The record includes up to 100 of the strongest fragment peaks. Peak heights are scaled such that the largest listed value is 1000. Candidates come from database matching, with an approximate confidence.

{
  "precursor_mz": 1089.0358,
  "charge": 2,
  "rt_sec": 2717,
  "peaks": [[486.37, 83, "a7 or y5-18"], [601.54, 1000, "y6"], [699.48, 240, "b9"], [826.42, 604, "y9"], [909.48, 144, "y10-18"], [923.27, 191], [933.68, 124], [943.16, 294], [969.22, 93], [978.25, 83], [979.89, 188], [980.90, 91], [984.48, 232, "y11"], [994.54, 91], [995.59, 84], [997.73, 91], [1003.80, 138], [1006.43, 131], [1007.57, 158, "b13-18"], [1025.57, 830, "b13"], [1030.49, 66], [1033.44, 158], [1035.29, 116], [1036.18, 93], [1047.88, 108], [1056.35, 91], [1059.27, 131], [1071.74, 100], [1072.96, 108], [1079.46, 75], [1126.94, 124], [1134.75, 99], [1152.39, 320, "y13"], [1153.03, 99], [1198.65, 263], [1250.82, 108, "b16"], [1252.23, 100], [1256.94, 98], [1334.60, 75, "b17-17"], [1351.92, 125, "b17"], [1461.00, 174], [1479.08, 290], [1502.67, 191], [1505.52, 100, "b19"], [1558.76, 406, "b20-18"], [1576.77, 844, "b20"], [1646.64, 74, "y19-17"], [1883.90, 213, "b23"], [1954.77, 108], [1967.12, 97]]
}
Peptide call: GAAAAATGQPGTAPAGTPGAPPLAGM[Oxidation]
Match probability: 0.90
Modifications: oxidation on M26 | Intensity explained: 56% | Bond coverage: 8 of 25 | Protein match: Transcription intermediary factor 1-beta (TRIM28, Q13263) | Organism: Homo sapiens | Neutral mass: 2176.057 Da

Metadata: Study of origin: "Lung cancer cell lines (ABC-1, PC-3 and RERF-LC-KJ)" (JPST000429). In terms of species, the sample is from Homo sapiens. Sample details: strain: PC-3; material: cells; health: lung adenocarcinoma. Proteins were proteolysed with trypsin. Precursors were fragmented using CID; instrument: LTQ Orbitrap. Low-resolution MS/MS; allow 0.5 m/z on fragment masses.